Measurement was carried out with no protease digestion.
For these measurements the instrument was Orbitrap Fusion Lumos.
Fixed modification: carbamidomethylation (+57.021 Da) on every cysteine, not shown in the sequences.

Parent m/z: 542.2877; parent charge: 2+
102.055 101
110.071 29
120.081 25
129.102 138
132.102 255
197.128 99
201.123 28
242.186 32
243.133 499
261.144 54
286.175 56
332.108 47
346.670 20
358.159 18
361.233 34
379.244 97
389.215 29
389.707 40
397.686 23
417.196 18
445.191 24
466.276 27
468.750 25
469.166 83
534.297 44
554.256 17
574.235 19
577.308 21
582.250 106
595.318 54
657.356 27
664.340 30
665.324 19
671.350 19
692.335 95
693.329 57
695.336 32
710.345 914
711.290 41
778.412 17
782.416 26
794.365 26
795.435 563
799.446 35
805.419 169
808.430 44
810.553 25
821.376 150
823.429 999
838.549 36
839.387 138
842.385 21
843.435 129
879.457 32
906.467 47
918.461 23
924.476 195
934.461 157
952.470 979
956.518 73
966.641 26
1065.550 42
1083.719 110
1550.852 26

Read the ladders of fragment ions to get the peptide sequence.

Neutral mass 1082.561 Da (precursor m/z 542.2877, 2+).

For the y series, read from the C-terminus and start from water plus a proton (19.018):
y1 132.102: +113.084 = L/I
y2 261.144: +129.042 = E
y? 842.385: +581.241 = unidentified residues
Mass difference, last y ion to MH+: 241.18 = a mass that would fit K + L/I

Stepping through the b ions from the N-terminus, beginning from a proton (1.007):
b2 242.186: +241.179 = a mass that would fit K + L/I
b3 379.244: +137.058 = H
b4 466.276: +87.032 = S
b5 595.318: +129.042 = E
b6 710.345: +115.027 = D
b7 823.429: +113.084 = L/I
b8 952.470: +129.041 = E
The gap from the last b ion to the whole peptide (MH+, less water) is 113.09, which corresponds to L/I

Putting the steps together: <gap 241.179>HSEDLEL. This is not a full sequence. L is written for L/I.

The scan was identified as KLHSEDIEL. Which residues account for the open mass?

241.179: KL, 241.179 by calculation
Calculated mass 1082.561 Da; observed 1082.561 Da.

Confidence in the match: 99%
Fragment ions:
132.10: y1
261.14: y2
842.39: y7
242.19: b2
379.24: b3
466.28: b4
595.32: b5
710.35: b6
823.43: b7
952.47: b8
243.13: y2-H2O
361.23: b3-H2O
577.31: b5-H2O
692.34: b6-H2O
346.67: b6-H2O(2+)
805.42: b7-H2O
934.46: b8-H2O
795.44: a7
924.48: a8
332.11: int. SED
358.16: int. EDI
445.19: int. SEDI
469.17: int. HSED
102.06: Imm-E
110.07: Imm-H